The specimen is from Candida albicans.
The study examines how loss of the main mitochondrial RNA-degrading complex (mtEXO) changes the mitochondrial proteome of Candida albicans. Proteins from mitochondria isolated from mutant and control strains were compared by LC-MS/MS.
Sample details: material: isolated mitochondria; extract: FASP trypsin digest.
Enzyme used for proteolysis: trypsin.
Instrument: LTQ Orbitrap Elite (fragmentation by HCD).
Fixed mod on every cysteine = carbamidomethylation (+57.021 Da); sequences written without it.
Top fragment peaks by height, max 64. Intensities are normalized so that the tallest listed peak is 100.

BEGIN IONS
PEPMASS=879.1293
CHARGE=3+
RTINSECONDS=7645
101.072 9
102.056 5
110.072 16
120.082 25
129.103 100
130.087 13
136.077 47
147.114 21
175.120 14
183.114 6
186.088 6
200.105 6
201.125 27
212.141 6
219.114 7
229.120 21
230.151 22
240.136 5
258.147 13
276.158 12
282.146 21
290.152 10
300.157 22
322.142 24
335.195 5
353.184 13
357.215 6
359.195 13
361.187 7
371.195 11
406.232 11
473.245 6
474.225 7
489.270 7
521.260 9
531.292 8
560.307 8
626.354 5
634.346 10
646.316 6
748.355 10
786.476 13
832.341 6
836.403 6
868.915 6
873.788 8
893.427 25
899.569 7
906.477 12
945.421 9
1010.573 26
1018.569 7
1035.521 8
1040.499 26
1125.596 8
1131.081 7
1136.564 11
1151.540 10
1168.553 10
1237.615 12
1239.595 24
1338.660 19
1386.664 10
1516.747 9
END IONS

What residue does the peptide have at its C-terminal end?
Lysine (K)

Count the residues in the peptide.
The peptide has 23 residues.

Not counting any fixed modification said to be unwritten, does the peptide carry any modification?
Negative.

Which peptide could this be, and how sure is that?
TKEDQDDIINAQIDHILLANVEK
Posterior probability: 99%

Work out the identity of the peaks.
- 129.103: y(1)-18
- 1040.499: b(9)-18
- 230.151: b(2)
- 147.114: y(1)
- 110.072: immonium H
- 258.147: y(2)-18
- 786.476: y(7)
- 359.195: b(3)
- 130.087: y(1)-17
- 276.158: y(2)
- 945.421: b(8)
- 101.072: immonium Q
- 560.307: y(5)
- 474.225: b(4)
- 489.270: y(4)
- 1131.081: b(20)^2+
- 899.569: y(8)
- 357.215: y(3)-18
- 868.915: b(15)^2+
- 212.141: b(2)-18
- 832.341: b(7)
- 102.056: immonium E
Probable second peptide in the scan: KLDFEDPTILFYTR, 2+, precursor 879.47. Ions: y(1) 175.120, b(6) 748.355, y(8) 1010.573, y(9) 1125.596, y(12) 1516.747